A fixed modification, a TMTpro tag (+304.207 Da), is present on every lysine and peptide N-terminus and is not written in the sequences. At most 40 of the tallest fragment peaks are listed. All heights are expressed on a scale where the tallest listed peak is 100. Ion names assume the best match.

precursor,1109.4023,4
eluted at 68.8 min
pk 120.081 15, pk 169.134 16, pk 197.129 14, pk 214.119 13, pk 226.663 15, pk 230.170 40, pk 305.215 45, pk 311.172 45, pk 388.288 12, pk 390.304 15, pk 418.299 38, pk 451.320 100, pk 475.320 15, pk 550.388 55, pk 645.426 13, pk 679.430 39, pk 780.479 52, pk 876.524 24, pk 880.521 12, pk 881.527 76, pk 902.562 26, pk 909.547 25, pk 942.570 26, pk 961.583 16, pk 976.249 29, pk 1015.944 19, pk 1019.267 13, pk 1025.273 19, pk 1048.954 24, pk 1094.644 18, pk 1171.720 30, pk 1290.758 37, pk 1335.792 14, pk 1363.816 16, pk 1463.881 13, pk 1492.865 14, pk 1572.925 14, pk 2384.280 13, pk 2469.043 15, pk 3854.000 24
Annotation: 120.08 [imm(F)], 169.13 [int. VP-CO], 197.13 [int. VP], 214.12 [int. VN], 305.22 [tag ion], 311.17 [int. PVN], 390.30 [a1+], 418.30 [b1+], 451.32 [y1+], 475.32 [b2+], 550.39 [y2+], 645.43 [b4+], 679.43 [y3+], 780.48 [y4+], 876.52 [b21+++], 881.53 [y5+], 902.56 [b7+], 909.55 [b22+++], 942.57 [b23+++], 976.25 [b24+++], 1025.27 [b25+++], 1048.95 [b26+++], 1094.64 [y7+], 1171.72 [b18++], 1290.76 [y9+], 1363.82 [b22++], 1463.88 [b24++], 1572.93 [b26++]
Top hit: IGGIGTVPVGRVETGVLKPGMVVTFAPVNVTTEVK - 99%
Modifications: only the fixed ones | Formula: C183[13C]21H344N44[15N]6O55S | Monoisotopic mass: 4433.5905 Da | Precursor error: -2.4 ppm | Intensity explained: 80% | Backbone bonds with an ion: 17 of 34 | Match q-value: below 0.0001 | Residues whose order the peaks leave open: G3-I4, G5-V7, P8-K18, P19-M21, P27-V28, N29-V30

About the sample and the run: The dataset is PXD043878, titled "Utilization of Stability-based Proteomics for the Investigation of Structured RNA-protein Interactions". Material from Homo sapiens was analysed. Conditions of this sample: strain: LNCaP; material: nuclear lysate. The enzyme used for digestion was trypsin. Recorded with HCD fragmentation (instrument: Orbitrap Exploris 480).